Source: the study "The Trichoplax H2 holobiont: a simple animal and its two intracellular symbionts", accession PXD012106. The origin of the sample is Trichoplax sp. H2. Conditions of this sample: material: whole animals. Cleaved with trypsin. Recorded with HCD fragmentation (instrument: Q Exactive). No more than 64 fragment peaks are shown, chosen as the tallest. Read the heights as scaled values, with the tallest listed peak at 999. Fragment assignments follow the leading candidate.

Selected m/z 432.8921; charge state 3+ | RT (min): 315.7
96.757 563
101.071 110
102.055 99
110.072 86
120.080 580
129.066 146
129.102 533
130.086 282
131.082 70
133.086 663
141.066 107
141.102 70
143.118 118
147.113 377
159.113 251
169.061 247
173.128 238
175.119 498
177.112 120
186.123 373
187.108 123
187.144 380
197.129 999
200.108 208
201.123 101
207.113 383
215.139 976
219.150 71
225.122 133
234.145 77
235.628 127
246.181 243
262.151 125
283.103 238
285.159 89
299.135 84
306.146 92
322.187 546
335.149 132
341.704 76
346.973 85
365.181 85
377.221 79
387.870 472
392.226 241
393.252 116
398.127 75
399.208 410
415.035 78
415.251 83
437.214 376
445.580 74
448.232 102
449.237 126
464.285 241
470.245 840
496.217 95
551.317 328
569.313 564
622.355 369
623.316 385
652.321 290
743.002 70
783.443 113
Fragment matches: 175.12 -> y1+ +R, 262.15 -> y2+ +S, 399.21 -> y3+ +H, 200.11 -> y3++, 470.25 -> y4+ +A, 235.63 -> y4++, 569.31 -> y5+ +V, 285.16 -> y5++, 341.70 -> y6++ +L, 783.44 -> y7+ +T, 392.23 -> y7++, 169.06 -> b2-NH3+, 283.10 -> b3-NH3+, 398.13 -> b4-NH3+, 496.22 -> b5-H2O+, 101.07 -> a1+, 110.07 -> imm H
Possible sequences: {"QGNDVTLVAHSR": "confident, 99%"}
PTMs: none
Chemical formula: C53H89N19O19
Matched intensity: 25%
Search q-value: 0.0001
Protein: Pyruvate dehydrogenase E1 component subunit beta (TRIADDRAFT_37016, B3RI95)
Location: 191-202